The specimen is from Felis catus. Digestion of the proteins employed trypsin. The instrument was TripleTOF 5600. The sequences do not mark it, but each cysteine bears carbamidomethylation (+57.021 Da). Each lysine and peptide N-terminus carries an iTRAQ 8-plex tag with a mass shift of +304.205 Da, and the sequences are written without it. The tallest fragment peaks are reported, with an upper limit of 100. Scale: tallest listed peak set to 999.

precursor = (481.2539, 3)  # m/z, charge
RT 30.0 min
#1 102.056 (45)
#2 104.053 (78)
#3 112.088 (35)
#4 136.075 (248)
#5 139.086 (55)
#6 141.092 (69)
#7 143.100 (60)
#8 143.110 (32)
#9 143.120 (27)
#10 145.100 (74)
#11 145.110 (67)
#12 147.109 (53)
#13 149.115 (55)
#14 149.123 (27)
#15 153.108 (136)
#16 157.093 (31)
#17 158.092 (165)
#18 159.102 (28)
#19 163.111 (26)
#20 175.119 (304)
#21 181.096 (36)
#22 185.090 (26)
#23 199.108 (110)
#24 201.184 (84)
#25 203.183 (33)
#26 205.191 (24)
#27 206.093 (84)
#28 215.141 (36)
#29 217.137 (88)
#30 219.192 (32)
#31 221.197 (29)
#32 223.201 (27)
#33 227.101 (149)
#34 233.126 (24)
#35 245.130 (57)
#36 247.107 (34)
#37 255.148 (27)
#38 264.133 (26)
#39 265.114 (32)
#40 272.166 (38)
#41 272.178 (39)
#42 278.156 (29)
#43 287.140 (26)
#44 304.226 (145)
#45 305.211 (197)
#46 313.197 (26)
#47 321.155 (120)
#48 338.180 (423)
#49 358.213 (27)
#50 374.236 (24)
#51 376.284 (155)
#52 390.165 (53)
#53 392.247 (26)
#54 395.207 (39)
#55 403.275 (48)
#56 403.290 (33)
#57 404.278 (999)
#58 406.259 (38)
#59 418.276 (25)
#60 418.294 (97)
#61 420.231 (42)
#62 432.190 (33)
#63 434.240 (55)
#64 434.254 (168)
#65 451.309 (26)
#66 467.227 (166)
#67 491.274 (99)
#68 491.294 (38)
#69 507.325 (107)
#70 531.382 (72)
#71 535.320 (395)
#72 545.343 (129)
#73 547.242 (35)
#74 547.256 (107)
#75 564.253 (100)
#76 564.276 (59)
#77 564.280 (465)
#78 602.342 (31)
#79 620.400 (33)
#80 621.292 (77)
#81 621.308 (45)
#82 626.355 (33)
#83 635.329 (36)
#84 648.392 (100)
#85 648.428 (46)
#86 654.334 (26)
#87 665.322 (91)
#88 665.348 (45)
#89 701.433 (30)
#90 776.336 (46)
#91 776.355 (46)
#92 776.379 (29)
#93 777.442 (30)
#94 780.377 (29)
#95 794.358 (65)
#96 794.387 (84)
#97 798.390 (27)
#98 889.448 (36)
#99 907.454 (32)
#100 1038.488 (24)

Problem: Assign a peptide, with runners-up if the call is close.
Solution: VMLETPEYR
Assignment confidence: near certain, 99%
Lower-ranked matches: none close

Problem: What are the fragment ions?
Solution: {"immonium E": 102.056, "immonium M": 104.053, "immonium Y": 136.075, "y1-NH3": 158.092, "y1": 175.119, "TP-H2O internal": 181.096, "TP internal": 199.108, "ML-CO internal": 217.137, "PE internal": 227.101, "ML internal": 245.130, "tag ion": 305.211, "y2-NH3": 321.155, "y2": 338.180, "a1": 376.284, "PEY internal": 390.165, "b1": 404.278, "y3": 467.227, "a2": 507.325, "b2": 535.320, "y4-NH3": 547.256, "y4": 564.276, "a3": 620.400, "y5": 665.322, "y6-H2O": 776.355, "b4": 777.442, "y6": 794.358, "y7-H2O": 889.448, "y7": 907.454, "y8": 1038.488}

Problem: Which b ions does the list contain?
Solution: b1, b2 and b4.

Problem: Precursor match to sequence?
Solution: Against the calculated m/z of 481.2603, the error is -13.2 ppm.

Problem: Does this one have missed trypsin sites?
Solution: None.

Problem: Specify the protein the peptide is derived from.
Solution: CYFIP related Rac1 interactor B (CYRIB, A0ABI7WMQ5), residues 311 to 319; it is shared, with other genes numbering 1.